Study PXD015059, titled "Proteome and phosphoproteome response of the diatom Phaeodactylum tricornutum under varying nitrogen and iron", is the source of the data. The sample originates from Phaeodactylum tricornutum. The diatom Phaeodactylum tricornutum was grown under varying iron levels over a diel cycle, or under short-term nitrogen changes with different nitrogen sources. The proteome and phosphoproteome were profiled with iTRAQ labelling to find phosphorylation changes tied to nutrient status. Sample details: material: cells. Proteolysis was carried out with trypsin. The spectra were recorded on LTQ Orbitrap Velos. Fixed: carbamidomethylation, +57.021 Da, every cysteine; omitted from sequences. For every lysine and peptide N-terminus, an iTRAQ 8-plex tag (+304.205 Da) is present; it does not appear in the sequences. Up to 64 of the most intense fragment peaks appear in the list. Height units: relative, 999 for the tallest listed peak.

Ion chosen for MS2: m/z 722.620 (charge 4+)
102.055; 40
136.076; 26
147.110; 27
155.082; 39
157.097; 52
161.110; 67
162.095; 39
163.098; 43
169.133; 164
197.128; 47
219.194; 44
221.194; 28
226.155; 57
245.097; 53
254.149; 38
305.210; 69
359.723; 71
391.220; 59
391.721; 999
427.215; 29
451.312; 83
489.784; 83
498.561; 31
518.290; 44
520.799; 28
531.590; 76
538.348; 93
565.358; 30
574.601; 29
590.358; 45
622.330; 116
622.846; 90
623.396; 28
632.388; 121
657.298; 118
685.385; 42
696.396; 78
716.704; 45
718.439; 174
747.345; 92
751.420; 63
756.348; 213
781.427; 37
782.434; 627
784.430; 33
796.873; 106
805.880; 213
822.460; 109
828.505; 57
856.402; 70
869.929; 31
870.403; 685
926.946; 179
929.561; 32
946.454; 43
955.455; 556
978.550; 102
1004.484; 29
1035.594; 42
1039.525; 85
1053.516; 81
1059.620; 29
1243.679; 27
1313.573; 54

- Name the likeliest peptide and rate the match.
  {"NYRDDDETPTVELGPVPM[+15.9949]SK": "almost certain, 99%"}

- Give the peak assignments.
  102.055 E immonium | 136.076 Y immonium | 155.082 internal GP | 169.133 internal PV-CO | 197.128 internal PV | 245.097 internal PM[+15.9949] | 254.149 internal GPV | 305.210 cleaved tag | 359.723 y4-CH4SO++ | 391.721 y4++ | 427.215 internal PTVE | 451.312 y1+ | 489.784 y6++ | 518.290 y7++ | 538.348 y2+ | 657.298 b8++ | 685.385 y3+ | 718.439 y4-CH4SO+ | 747.345 b10-H2O++ | 756.348 b10++ | 782.434 y4+ | 796.873 b11-H2O++ | 805.880 b11++ | 870.403 b12++ | 926.946 b13++ | 946.454 b14-H2O++ | 955.455 b14++ | 978.550 y6+ | 1053.516 b16++ | 1313.573 b8+

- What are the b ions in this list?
  b8, b10, b11, b12, b13, b14 and b16.

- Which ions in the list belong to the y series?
  y1, y2, y3, y4, y6 and y7.